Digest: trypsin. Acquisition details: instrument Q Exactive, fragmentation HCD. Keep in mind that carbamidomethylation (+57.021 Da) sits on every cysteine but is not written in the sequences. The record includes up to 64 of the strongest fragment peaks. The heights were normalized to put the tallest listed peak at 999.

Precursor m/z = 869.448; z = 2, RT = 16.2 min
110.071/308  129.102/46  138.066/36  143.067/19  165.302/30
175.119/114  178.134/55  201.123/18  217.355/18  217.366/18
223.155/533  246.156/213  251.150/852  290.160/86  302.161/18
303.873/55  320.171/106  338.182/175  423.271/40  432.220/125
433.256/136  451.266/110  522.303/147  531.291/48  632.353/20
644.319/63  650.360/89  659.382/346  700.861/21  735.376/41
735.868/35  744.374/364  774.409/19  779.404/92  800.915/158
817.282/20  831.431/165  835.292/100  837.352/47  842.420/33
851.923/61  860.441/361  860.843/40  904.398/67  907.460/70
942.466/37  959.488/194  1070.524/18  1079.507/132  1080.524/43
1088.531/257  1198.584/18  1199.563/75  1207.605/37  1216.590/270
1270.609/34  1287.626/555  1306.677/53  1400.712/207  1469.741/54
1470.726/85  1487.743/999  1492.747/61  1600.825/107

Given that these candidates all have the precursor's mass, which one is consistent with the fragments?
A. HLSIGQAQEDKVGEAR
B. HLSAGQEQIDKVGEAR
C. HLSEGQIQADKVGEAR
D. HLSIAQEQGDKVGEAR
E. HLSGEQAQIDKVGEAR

Candidate D.

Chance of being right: 99%
Fragment matches:
imm H 110.071
y1 175.119
int. LS 201.123
a2 223.155
y2 246.156
b2 251.150
b3-H2O 320.171
b3 338.182
a4 423.271
y4 432.220
b4-H2O 433.256
b4 451.266
b5 522.303
y5 531.291
b6-H2O 632.353
y12^2 644.319
b6 650.360
y6 659.382
y13^2 700.861
y14-H2O^2 735.376
y14-NH3^2 735.868
y14^2 744.374
y7 774.409
b7 779.404
y15^2 800.915
y8 831.431
precursor-H2O^2 860.441
b8 907.460
y9-NH3 942.466
y9 959.488
y10-H2O 1070.524
b10 1079.507
y10 1088.531
y11-H2O 1198.584
y11-NH3 1199.563
b11 1207.605
y11 1216.590
y12-NH3 1270.609
y12 1287.626
b12 1306.677
y13 1400.712
y14-H2O 1469.741
y14-NH3 1470.726
y14 1487.743
b14 1492.747
y15 1600.825